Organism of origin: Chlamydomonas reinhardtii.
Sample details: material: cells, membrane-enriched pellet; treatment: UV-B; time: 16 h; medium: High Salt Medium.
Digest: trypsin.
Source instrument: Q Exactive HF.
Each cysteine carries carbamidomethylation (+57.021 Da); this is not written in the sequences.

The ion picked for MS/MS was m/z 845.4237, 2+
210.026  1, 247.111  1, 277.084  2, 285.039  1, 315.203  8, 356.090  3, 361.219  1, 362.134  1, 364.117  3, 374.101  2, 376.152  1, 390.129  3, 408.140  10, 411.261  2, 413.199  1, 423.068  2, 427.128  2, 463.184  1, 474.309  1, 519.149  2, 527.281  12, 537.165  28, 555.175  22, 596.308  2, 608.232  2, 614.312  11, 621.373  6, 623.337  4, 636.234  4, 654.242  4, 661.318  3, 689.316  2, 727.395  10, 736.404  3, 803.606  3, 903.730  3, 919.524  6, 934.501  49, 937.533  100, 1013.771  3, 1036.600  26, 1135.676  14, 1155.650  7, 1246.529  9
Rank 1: (+27.99)-YSEM(+15.99)VVPILSPDPAK
Confidence in the match: 85%
Formula: C76H120N16O25S
Theoretical neutral mass: 1688.8331 Da
Mass error: -0.2 ppm
Cleavages seen: 8 of 14
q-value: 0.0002
Protein: Cytochrome f (petA, P23577)
Observed mass: 1688.833 Da
Peaks accounted for:
y(9)	937.53
b(4)-H2O	537.17
y(10)	1036.60
b(4)	555.18
y(11)	1135.68
y(5)	527.28
y(6)	614.31
b(3)	408.14
y(7)	727.40
y(3)	315.20
y(9)-H2O	919.52
b(5)-H2O	636.23
b(5)	654.24
internal PILSPD	623.34
b(3)-H2O	390.13
internal SEM(+15.99)	364.12
internal EM(+15.99)	277.08
y(6)-H2O	596.31
b(6)-CH4SO	689.32
internal PILS	411.26
internal SEM(+15.99)V	463.18
internal EM(+15.99)V	376.15
y(4)-NH3	413.20
internal M(+15.99)V	247.11